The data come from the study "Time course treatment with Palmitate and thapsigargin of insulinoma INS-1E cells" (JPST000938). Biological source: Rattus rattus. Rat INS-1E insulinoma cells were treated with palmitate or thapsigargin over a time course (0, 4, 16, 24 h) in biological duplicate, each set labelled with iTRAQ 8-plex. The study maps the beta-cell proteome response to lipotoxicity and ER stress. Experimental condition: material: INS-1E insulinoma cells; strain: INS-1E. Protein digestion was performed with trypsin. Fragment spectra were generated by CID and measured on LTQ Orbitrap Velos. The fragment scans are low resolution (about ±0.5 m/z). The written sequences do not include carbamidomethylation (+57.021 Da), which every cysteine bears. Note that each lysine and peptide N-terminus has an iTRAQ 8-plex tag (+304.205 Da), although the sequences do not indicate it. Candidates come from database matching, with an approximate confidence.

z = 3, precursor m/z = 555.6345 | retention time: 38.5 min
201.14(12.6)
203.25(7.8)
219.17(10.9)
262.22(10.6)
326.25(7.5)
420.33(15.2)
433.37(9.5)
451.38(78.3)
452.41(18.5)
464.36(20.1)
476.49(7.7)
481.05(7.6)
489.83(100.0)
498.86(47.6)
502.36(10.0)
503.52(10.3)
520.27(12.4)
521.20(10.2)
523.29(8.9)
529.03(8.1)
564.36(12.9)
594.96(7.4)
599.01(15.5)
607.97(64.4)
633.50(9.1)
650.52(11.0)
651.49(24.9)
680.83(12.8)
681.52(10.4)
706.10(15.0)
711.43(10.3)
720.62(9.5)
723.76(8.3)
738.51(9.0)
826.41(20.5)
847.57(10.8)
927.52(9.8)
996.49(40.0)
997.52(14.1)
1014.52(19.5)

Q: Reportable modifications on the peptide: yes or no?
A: No, none.

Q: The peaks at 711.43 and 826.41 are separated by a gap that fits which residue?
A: It works out to 114.98, which fits aspartate (D) (residue mass 115.03).

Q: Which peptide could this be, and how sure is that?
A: GADYDTSLSK
Estimated probability: 0.99
Lower-ranked matches: none

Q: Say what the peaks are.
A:
* 451.38 = y1+
* 607.97 = b9++
* 498.86 = b7-H2O++
* 996.49 = b7-H2O+
* 651.49 = y3+
* 826.41 = b5+
* 464.36 = b6++
* 1014.52 = b7+
* 452.41 = y1+ 13C
* 599.01 = b9-H2O++
* 420.33 = y5++
* 997.52 = b7-H2O+ 13C
* 564.36 = b8++
* 711.43 = b4+
* 927.52 = b6+
* 433.37 = b2+ or y1-H2O+
* 633.50 = y3-H2O+
* 738.51 = y4+
* 326.25 = y3++

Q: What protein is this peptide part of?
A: E1A-binding protein p400 (Ep400, A0A0G2JU09, Rattus norvegicus), residues 1798 to 1807.

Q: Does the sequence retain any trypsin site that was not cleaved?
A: No, none.